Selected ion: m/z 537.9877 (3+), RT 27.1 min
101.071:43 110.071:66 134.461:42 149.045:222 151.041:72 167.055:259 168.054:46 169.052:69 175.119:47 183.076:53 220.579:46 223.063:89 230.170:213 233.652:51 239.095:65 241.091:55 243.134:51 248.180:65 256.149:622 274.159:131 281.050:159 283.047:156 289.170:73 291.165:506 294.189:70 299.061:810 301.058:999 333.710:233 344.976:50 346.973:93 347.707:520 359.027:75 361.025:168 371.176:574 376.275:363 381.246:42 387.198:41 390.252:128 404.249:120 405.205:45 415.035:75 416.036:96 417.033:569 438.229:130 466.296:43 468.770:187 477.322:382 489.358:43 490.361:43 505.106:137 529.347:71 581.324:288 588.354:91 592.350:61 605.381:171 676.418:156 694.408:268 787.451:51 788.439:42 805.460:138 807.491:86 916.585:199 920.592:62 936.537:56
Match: (tmt)-VHDLIEAQTK(tmt) (99%)
Modified residues: a TMT 6/10/11-plex tag on the N-terminus and a TMT 6/10/11-plex tag on K10
Calculated mass: 1610.9398 Da
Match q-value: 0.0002
Measured neutral mass: 1610.941 Da
Order taken from the database: V1-H2
Ion assignments: {"101.071": "imm(Q)", "110.071": "imm(H)", "230.170": "tag ion", "233.652": "b2++", "291.165": "b3++", "294.189": "y3-H2O++", "347.707": "b4++", "376.275": "y1", "404.249": "b5++", "466.296": "b2", "468.770": "b6++", "477.322": "y2", "581.324": "b3", "588.354": "y3-NH3", "605.381": "y3", "676.418": "y4", "694.408": "b4", "787.451": "y5-H2O", "788.439": "y5-NH3", "805.460": "y5", "807.491": "b5", "936.537": "b6"}

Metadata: The sample was sourced from Oceanidesulfovibrio marinus. The sample: run type: fraction series; strain: CS1; material: cells. Peptides were generated by digestion with trypsin. Acquired on Q Exactive Plus with HCD.